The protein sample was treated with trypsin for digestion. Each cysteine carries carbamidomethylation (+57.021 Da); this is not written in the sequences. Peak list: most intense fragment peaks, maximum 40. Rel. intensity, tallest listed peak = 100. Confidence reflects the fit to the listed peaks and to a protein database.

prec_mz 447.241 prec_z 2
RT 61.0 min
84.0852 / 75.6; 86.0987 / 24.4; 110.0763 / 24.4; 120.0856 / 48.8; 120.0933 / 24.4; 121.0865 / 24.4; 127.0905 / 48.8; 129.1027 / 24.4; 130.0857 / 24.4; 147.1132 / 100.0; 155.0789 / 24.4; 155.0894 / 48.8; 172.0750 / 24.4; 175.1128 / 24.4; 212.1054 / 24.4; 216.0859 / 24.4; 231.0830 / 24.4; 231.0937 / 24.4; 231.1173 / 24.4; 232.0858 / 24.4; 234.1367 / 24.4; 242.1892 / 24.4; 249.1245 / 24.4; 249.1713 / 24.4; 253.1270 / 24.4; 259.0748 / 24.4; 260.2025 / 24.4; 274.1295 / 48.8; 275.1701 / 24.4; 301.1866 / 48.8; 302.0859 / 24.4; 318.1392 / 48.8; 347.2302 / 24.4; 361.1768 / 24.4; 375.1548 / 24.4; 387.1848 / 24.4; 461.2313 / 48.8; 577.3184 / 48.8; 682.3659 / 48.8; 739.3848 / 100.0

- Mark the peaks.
  86.0987 imm. L/I; 127.0905 a2; 129.1027 y1-H2O; 130.0857 y1-NH3; 147.1132 y1; 155.0789 b2; 212.1054 b3; 242.1892 y2-H2O; 260.2025 y2; 347.2302 y3; 577.3184 y5-H2O; 682.3659 y6; 739.3848 y7

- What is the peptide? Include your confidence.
  GPGSFTSLK, 99%

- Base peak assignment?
  m/z 147.1132 is assigned as y1, that is, the last residue (K), charge 1+.

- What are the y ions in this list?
  y1, y2, y3, y6 and y7.

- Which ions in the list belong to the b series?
  b2 and b3.